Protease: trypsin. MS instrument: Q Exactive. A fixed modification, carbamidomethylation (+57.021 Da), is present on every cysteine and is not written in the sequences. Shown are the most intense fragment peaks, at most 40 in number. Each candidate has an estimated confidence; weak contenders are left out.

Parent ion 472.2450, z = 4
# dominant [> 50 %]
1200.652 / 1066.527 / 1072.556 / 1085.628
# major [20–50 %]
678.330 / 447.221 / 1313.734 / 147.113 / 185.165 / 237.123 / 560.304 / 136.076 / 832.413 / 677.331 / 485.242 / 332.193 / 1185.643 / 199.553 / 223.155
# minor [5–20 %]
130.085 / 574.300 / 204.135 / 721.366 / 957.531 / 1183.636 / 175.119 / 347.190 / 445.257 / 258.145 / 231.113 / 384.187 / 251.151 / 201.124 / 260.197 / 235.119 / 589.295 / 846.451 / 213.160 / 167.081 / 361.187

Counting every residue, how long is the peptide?
It has 16 residues.

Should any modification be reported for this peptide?
Negative.

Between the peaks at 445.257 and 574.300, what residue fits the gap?
Observed 129.043, residue mass 129.043, matched to glutamate (E).

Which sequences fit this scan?
PPLHEFVPHDKEGQQK
Match confidence: 99%

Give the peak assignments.
  130.085 y1-NH3
  147.113 y1
  258.145 y2-NH3
  361.187 b6^2
  445.257 b4
  485.242 y8^2
  574.300 b5
  589.295 y5
  721.366 b6
  832.413 y7
  1066.527 y9

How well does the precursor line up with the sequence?
Referenced to the computed m/z of 472.2443, the error is +1.4 ppm.

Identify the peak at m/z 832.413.
m/z 832.413 = y7; the last 7 residues (DKEGQQK), charge 1+.

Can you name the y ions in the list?
y1, y5, y7, y8 and y9.